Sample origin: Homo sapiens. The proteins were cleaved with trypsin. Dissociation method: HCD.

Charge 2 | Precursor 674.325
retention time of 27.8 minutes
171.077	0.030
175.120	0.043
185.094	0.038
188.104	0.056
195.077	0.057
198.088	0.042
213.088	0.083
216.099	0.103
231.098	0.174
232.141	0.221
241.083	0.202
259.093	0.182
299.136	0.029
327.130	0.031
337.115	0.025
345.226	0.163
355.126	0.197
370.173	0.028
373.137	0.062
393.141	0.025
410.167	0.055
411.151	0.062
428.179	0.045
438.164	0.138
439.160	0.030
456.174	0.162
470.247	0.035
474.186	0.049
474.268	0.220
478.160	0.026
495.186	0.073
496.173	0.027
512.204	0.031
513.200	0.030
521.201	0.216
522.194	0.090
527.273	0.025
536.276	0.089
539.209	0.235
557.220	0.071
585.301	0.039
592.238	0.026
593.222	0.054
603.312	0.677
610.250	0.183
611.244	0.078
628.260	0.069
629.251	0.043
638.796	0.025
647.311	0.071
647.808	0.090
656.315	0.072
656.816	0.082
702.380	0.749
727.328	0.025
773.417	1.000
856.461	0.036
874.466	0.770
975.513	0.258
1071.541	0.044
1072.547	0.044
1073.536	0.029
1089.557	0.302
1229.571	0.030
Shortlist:
1. EENTTAVEEIGR (99%)
PTMs: none; Monoisotopic mass: 1346.6314 Da; Bonds covered: 10 of 11; From protein: MAP3K12-binding inhibitory protein 1 (MBIP, Q9NS73); Species: Homo sapiens; Precursor neutral mass: 1346.635 Da
Labelled peaks: 175.120 y1, 232.141 y2, 345.226 y3, 474.268 y4, 603.312 y5, 702.380 y6, 773.417 y7, 874.466 y8, 975.513 y9, 1089.557 y10, 259.093 b2, 373.137 b3, 474.186 b4, 585.301 y5-H2O, 856.461 y8-H2O, 1071.541 y10-H2O, 536.276 y10-H2O^2, 241.083 b2-H2O, 355.126 b3-H2O, 456.174 b4-H2O, 557.220 b5-H2O, 628.260 b6-H2O, 727.328 b7-H2O, 231.098 a2, 188.104 int NT-CO, 198.088 int NT-H2O, 216.099 int NT, 1072.547 y10-H2O isotope